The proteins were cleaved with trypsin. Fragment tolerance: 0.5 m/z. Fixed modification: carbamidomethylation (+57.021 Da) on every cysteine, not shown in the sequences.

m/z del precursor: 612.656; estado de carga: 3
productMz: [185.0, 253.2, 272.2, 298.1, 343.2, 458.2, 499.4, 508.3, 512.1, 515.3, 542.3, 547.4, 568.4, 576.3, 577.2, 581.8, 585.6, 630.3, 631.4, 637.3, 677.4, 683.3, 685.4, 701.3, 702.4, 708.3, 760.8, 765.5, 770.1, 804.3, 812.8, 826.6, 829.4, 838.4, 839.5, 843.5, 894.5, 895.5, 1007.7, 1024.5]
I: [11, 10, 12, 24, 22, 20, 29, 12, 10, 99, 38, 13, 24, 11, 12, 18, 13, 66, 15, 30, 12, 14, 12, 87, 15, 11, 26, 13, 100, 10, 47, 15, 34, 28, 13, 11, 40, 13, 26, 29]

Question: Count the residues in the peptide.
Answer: Residue count: 17.

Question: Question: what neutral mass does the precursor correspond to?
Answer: Taking the proton mass 1.00728 off the m/z and then multiplying by 3 gives 1834.946 Da.

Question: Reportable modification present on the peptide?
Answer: No, none to report.

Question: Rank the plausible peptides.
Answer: ALLPLEQELQADGDAPR (very strong)

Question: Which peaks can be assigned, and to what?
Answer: y14++ (770.1), y5 (515.3), y7 (701.3), y6 (630.3), b8 (894.5), y8 (829.4), b6 (637.3), b9 (1007.7), y14-H2O++ (760.8), b3 (298.1), b10++ (568.4), y3 (343.2), y4 (458.2), y6 M+1 (631.4), y15++ (826.6), y7 M+1 (702.4), y7-H2O (683.3), b7 (765.5), b8 M+1 (895.5), b5 (508.3), y2 (272.2), b2 (185.0)